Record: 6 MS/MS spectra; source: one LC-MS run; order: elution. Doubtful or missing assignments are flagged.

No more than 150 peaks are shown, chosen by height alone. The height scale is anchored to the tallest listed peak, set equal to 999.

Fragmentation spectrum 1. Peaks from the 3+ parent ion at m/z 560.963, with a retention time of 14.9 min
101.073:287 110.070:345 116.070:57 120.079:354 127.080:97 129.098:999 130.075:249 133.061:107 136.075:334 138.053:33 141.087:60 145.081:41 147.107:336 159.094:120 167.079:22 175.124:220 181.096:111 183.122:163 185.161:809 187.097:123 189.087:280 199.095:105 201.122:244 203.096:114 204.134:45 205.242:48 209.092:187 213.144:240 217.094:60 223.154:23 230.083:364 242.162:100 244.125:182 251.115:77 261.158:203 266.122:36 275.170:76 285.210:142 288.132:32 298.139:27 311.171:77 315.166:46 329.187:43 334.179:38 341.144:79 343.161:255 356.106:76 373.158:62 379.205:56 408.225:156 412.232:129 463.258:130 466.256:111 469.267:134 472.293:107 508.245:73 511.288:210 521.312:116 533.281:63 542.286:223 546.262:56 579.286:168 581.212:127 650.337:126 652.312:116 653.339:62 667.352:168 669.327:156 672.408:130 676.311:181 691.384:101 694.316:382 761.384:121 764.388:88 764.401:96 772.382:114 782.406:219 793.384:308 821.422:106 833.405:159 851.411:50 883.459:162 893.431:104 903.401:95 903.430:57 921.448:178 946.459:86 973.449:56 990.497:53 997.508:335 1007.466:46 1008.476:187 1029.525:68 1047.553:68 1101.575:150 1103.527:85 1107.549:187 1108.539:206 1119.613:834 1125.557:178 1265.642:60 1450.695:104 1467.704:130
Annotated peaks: y2 +QK at 275.170, y3 +H at 412.232, y5 +QE at 669.327, y6 +L at 782.406, y7 +T at 883.459, y8 +N at 997.508, y9 +Q at 1125.557, y12 +NDI at 1467.704, y5-NH3 at 652.312, y6-H2O at 764.401, y9-H2O at 1107.549, y9-NH3 at 1108.539, y12-NH3 at 1450.695, a2 at 185.161, imm H at 110.070
Assignment: VINDIQNTLQEHQK as its M+1 isotope
Chance of being right: 99%
Bonds covered: 8 of 13; Observed mass: 1679.867 Da (M+1 peak)

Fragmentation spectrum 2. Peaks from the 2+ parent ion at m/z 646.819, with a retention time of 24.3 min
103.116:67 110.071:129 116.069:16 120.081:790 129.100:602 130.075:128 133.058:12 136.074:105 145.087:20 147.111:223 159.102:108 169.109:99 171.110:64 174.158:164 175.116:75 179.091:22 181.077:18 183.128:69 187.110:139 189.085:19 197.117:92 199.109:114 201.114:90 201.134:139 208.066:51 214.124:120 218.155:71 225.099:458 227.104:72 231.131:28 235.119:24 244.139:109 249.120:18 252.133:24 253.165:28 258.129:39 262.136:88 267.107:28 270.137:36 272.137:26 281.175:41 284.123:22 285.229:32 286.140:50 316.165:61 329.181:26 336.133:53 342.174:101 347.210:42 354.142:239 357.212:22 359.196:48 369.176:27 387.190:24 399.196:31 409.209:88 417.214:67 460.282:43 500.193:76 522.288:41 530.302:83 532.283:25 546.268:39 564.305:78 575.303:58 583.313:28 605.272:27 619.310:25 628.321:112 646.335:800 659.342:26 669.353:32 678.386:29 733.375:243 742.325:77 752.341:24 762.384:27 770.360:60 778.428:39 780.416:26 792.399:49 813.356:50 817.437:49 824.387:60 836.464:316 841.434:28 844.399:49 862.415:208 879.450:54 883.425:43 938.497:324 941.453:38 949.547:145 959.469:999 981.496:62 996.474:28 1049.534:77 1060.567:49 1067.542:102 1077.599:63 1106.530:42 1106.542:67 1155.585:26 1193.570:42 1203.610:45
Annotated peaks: y1 +K at 147.111, y2 +D at 262.136, y3 +F at 409.209, y4 +I at 522.288, y5 +F at 669.353, y7 +AT at 841.434, y8 +P at 938.497, y9 +E at 1067.542, b2 +SH at 225.099, b3 +E at 354.142, b7 at 770.360, b8 +I at 883.425, y1-H2O at 129.100, y9-H2O at 1049.534, b3-H2O at 336.133, b6-H2O at 605.272, b7-H2O at 752.341, int. PATF at 417.214, imm H at 110.071, imm F at 120.081
Assignment: SHEPATFIFDK as its M+1 isotope
Chance of being right: 99%
Bonds covered: 8 of 10; Observed mass: 1291.623 Da (M+1 peak)

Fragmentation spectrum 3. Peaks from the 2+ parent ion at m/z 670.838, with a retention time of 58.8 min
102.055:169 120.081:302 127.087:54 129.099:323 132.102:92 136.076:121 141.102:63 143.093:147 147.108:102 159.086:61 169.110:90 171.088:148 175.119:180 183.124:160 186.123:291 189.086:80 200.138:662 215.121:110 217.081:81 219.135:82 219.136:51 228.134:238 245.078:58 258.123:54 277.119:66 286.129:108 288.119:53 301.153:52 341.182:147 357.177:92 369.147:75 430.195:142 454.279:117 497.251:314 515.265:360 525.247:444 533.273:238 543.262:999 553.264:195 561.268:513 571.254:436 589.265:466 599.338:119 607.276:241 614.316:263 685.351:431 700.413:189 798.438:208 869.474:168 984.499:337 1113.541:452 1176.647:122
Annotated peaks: y3 +N[Ammonia-loss]GK at 301.153, y4 +E at 430.195, y6 +AL at 614.316, y7 +A at 685.351, y8 +I at 798.438, y9 +A at 869.474, y10 +D at 984.499, y11 +E at 1113.541, b2 +NL at 228.134, b3 +E at 357.177, y2-H2O at 186.123, a2 at 200.138, imm E at 102.055
Assignment: NLEDAIAALEN[Ammonia-loss]GK
Chance of being right: 75%
Observed mass: 1339.661 Da

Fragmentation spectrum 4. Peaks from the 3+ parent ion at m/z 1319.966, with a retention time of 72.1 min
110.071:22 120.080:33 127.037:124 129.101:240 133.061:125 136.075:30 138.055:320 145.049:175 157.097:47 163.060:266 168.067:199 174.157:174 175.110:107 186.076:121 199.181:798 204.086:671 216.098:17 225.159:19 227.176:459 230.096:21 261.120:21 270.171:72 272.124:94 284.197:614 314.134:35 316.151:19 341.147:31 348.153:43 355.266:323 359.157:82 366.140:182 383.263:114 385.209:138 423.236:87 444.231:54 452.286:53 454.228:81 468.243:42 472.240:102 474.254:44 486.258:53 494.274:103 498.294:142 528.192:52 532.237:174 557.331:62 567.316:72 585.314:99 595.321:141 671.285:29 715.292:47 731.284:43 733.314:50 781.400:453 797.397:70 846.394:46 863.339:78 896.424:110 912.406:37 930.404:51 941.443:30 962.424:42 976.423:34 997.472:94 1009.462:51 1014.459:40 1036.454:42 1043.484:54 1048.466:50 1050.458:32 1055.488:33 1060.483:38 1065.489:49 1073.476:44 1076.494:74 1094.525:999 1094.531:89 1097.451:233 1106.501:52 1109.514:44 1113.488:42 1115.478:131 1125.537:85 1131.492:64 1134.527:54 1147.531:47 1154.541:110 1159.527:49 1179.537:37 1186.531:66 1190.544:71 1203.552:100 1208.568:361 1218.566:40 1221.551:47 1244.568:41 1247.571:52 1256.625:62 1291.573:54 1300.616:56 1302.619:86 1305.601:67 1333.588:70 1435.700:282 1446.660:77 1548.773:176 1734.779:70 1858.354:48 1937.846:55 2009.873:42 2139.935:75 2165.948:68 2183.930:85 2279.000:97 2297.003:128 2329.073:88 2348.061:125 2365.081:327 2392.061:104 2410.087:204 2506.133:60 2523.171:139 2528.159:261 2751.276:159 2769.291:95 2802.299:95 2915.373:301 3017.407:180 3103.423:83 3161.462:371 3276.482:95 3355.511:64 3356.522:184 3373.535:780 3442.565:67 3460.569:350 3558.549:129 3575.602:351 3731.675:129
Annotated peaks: y3 +TFR at 423.236, y4 +A at 494.274, y5 +T at 595.321, y6 +W at 781.400, y7 +D at 896.424, y8 +T at 997.472, y9 +P at 1094.525, y10 +N at 1208.568, y12 +IN at 1435.700, y13 +L at 1548.773, y19²⁺ at 1154.541, y20 +G at 2365.081, y21 +Y at 2528.159, y23 +QL at 2769.291, y25 +TF at 3017.407, y27 +GS at 3161.462, y28 +D at 3276.482, y29 +P at 3373.535, y30 +S at 3460.569, y31 +D at 3575.602, y33 +GV at 3731.675, y33³⁺ at 1244.568, b2 +II at 227.176, b3 +G at 284.197, b4 +V at 383.263, b5 +D at 498.294, b8 +SPD at 797.397, b22 at 2410.087, b23 +L at 2523.171, y11-NH3 at 1305.601, y20-NH3 at 2348.061, y23-H2O at 2751.276, y29-H2O at 3355.511, y29-NH3 at 3356.522, y30-H2O at 3442.565, y31-NH3 at 3558.549, b6-H2O at 567.316, b13-NH3 at 1300.616, b22-H2O at 2392.061, b23-NH3 at 2506.133, a2 at 199.181, int. GV-CO at 129.101, int. GV at 157.097, int. GVD at 272.124, int. PTD at 314.134, int. GVDS at 359.157, int. IGVD at 385.209, imm H at 110.071, imm F at 120.080, imm Y at 136.075
Assignment: IIGVDSPDGSTFQLYGHNEN[Deamidated]TYLINNPTDWTATFR
Chance of being right: 50%
Runners-up: IIGVDSPDGSTFQLYGHN[Deamidated]ENTYLINNPTDWTATFR, probability 40%
Positional isomers that this scan does not fully resolve.
Observed mass: 3956.876 Da

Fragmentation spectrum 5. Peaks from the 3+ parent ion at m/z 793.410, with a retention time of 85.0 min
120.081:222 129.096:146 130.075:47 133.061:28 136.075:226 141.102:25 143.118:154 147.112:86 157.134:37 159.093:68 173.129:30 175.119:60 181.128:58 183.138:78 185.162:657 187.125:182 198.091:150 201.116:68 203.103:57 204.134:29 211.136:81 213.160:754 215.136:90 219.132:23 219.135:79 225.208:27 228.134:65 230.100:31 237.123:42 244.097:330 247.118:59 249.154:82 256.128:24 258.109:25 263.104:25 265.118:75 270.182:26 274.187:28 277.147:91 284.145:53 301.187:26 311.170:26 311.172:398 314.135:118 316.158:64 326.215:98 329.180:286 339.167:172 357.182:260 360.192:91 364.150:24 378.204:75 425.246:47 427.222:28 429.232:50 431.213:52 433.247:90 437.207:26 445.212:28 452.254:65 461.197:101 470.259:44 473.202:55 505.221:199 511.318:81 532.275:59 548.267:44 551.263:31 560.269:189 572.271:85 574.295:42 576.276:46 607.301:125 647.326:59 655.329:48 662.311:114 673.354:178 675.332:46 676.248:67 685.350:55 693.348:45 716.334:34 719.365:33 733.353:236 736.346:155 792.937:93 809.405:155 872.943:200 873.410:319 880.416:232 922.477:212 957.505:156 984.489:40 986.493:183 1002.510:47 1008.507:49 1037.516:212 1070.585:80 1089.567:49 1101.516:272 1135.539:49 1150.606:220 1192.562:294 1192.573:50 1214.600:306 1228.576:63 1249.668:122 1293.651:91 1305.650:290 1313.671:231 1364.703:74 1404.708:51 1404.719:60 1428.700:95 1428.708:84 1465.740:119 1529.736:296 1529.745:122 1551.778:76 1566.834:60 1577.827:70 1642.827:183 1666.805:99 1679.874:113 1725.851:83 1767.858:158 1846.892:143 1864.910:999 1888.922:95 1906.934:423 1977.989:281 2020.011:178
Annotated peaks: y1 +R at 175.119, y2 +V at 274.187, y4 +WM[Oxidation] at 607.301, y5 +E at 736.346, y6 +H at 873.410, y6²⁺ at 437.207, y7 +L at 986.493, y8 +D at 1101.516, y8²⁺ at 551.263, y9 +L at 1214.600, y10 +V at 1313.671, y11 +D at 1428.700, y12 +T at 1529.745, y13 +I at 1642.827, y15 +YT at 1906.934, y16 +I at 2020.011, b3 +EGG at 244.097, b4 +I at 357.182, b5 +I at 470.259, y6-CH4SO at 809.405, y8-CH4SO at 1037.516, y9-CH4SO at 1150.606, y10-CH4SO at 1249.668, y11-CH4SO at 1364.703, y12-CH4SO at 1465.740, y14-CH4SO at 1679.874, y14-H2O at 1725.851, y15-H2O at 1888.922, b4-H2O at 339.167, b5-H2O at 452.254, a4 at 329.180, int. GGI at 228.134, int. IYT-H2O at 360.192, int. IYT at 378.204, int. ITDV at 429.232, int. TITD at 431.213, imm Y at 136.075, imm W at 159.093
Assignment: EGGIIYTITDVLDLHEWM[Oxidation]VR as its M+2 isotope
Chance of being right: 80%
Runners-up: EGGIIYTITDVLDLHEW[Oxidation]MVR as its M+2 isotope, probability 5%
Positional isomers that this scan does not fully resolve.
Observed mass: 2377.208 Da (M+2 peak)

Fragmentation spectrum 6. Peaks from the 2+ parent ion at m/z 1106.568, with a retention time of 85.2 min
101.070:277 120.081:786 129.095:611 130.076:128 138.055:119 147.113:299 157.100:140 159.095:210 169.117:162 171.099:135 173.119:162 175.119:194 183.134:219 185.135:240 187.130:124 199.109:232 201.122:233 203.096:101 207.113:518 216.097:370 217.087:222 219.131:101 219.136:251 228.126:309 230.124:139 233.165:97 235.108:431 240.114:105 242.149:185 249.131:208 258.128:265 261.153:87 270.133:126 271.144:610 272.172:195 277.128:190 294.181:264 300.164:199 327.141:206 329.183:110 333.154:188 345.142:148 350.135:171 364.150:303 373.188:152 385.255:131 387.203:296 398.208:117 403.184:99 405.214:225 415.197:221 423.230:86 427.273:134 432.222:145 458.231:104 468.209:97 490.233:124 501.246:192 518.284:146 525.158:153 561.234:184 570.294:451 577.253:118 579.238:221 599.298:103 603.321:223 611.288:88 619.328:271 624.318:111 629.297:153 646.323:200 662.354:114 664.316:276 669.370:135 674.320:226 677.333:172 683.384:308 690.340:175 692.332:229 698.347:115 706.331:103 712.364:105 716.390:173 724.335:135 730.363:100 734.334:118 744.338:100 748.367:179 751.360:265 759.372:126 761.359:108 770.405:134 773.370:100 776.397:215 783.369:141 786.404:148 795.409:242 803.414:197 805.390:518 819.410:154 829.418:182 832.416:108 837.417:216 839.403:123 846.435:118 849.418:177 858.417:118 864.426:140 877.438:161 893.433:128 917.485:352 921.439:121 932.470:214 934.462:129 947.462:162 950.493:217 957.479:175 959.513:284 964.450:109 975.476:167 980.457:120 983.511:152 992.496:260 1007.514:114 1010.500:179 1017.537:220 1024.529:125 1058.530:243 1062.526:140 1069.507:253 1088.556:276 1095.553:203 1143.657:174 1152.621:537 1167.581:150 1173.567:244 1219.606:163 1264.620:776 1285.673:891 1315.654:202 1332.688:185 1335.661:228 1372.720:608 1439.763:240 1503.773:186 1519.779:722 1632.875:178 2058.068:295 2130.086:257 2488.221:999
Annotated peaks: y1 +K at 147.113, y2 +F at 294.181, y3 +E at 423.230, y4 +F at 570.294, y5 +I at 683.384, y7 +YL at 959.513, y10 +PTQ at 1285.673, y11 +S at 1372.720, y12 +F at 1519.779, y13 +I at 1632.875, y17²⁺ at 1062.526, b2 +SF at 235.108, b3 +E at 364.150, b5 +SQ at 579.238, b6 +I at 692.332, b7 +F at 839.403, y3-H2O at 405.214, b5-H2O at 561.234, b6-H2O at 674.320, a2 at 207.113, int. SQI at 329.183, int. ESQ at 345.142, int. PTQY at 490.233, imm Q at 101.070, imm F at 120.081
Assignment: SFESQIFSPTQYLIFEFK as its M+1 isotope
Chance of being right: 90%
Bonds covered: 13 of 17; Observed mass: 2211.121 Da (M+1 peak)

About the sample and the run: Protein cleavage by trypsin.